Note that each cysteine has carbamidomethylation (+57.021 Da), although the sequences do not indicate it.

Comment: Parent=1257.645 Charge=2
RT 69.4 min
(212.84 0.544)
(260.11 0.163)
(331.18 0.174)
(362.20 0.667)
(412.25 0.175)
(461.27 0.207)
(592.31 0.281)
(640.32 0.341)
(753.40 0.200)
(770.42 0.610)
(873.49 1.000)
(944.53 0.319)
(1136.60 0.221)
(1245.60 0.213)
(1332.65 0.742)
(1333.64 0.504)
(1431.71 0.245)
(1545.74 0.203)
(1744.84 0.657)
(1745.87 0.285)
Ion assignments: y4 = 362.20; y5 +V = 461.27; y6 +M = 592.31; y9 +PAL = 873.49; y10 +A = 944.53; y13 +GED = 1245.60; y14 +S = 1332.65; y15 +V = 1431.71; y16 +N = 1545.74; y18 +AQ = 1744.84; b3 +MGA = 260.11; b8 = 770.42; b7-NH3 = 640.32; b8-NH3 = 753.40; int LANI = 412.25
What it could be: {"MGAVLANIAQNVSGEDAPALMVGTGK": "high"}
Modified residues: none
Formula: C106H180N30O36S2
Theoretical neutral mass: 2513.2618 Da
Share of listed intensity explained: 78%
Bond coverage: 11 of 25

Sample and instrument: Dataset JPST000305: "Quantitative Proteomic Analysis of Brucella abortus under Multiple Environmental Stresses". Taxonomy: Brucella abortus. Brucella abortus was exposed for 3 h to seven single stresses (serum, nutrient starvation, acid/heat/salt/osmotic, peroxide/nitric oxide, oxygen deficiency, iron limitation, polymyxin B) and a combined multi-stress, then compared with a control grown in tryptic soy broth. Label-free proteomics quantified the proteome changes, with two biological and two technical replicates per condition. The sample: strain: 104-M; material: cells. Proteins were proteolysed with trypsin. Measured on Q Exactive.